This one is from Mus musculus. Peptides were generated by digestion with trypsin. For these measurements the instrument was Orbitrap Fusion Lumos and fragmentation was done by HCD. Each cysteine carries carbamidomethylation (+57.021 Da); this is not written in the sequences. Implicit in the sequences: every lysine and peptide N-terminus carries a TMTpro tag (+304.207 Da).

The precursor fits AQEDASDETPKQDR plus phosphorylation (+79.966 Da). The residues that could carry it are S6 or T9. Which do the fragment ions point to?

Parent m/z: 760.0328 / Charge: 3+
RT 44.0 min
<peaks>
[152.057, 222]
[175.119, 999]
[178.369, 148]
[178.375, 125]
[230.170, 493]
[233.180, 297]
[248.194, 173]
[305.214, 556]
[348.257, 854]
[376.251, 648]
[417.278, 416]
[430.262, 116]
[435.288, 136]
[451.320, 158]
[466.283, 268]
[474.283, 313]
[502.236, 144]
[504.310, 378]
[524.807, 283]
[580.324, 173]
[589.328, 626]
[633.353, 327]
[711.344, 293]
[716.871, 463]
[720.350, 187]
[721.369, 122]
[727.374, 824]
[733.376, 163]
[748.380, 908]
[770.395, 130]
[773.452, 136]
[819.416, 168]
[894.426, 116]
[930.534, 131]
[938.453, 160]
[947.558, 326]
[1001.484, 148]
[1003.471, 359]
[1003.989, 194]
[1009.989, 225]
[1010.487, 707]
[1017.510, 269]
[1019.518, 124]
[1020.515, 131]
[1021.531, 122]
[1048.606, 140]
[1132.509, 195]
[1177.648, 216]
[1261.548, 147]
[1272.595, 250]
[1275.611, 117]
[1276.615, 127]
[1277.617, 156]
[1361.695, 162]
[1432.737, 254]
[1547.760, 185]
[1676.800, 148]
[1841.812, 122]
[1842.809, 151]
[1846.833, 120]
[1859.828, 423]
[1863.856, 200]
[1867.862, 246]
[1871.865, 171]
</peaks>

Fits S6, not T9: y6^2 at 524.807, y7^2 at 589.328 and y7 at 1177.648. Localized to S6: AQEDAS(ph)DETPKQDR.

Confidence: firm, 99%
Ion assignments:
175.119,y1
947.558,y5
474.283,y5^2
1048.606,y6
524.807,y6^2
1177.648,y7
589.328,y7^2
376.251,b1
504.310,b2
633.353,b3
748.380,b4
819.416,b5
930.534,y5-NH3
580.324,y7-H2O^2
1361.695,y9-H3PO4
1432.737,y10-H3PO4
716.871,y10-H3PO4^2
1547.760,y11-H3PO4
1676.800,y12-H3PO4
1003.471,b7-H3PO4
1132.509,b8-H3PO4
348.257,a1
727.374,parent-H3PO4^3
773.452,internal PKQD
305.214,tag ion